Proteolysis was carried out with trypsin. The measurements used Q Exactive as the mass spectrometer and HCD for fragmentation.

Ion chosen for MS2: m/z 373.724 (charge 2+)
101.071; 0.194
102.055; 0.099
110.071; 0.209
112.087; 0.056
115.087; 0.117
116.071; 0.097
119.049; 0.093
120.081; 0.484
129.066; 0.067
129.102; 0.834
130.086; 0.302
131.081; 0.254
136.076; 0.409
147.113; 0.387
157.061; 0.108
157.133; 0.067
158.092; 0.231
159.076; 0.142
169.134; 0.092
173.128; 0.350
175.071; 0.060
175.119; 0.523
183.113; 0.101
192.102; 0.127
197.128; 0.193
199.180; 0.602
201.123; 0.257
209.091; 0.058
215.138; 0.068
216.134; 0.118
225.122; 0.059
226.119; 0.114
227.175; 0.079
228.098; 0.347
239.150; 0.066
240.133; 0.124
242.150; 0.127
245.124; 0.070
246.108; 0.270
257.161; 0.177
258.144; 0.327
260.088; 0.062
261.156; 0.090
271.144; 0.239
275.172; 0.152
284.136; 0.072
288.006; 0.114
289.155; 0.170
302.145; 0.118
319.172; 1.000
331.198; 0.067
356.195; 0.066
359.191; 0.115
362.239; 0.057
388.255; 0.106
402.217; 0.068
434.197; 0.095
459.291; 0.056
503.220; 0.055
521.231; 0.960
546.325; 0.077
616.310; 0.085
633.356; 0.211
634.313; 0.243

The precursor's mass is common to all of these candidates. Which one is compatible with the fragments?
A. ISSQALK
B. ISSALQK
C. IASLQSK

Answer B: ISSALQK. Matched b and y ions: 5 for A, 8 for B and 2 for C.

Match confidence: highly likely
Assigned peaks:
- immonium Q, 101.071
- y1-H2O, 129.102
- y1-NH3, 130.086
- y1, 147.113
- a2, 173.128
- b2-H2O, 183.113
- b2, 201.123
- y2-H2O, 257.161
- y2-NH3, 258.144
- y2, 275.172
- a4, 331.198
- b4, 359.191
- y3, 388.255
- y4, 459.291
- y5, 546.325
- y6, 633.356